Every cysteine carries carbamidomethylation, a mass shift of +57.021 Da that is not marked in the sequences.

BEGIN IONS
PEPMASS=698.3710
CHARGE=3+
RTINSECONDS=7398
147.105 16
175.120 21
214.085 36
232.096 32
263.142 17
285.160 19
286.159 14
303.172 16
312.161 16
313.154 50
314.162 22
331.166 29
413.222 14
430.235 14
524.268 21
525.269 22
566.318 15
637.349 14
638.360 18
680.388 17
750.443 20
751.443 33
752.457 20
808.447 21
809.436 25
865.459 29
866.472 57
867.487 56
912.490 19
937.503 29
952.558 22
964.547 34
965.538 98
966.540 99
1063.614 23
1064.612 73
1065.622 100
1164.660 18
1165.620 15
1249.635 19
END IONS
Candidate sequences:
1) YAVGSACIGGGQGIAVIIQSTA [60%]
2) another sequence or form [40%]

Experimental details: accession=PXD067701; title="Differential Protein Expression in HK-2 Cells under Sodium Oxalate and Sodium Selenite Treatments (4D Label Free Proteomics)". Origin (species): Homo sapiens. The sample: strain: HK-2; material: cells. Enzymatic digestion was performed using trypsin. For these measurements the instrument was Q Exactive and fragmentation was done by HCD.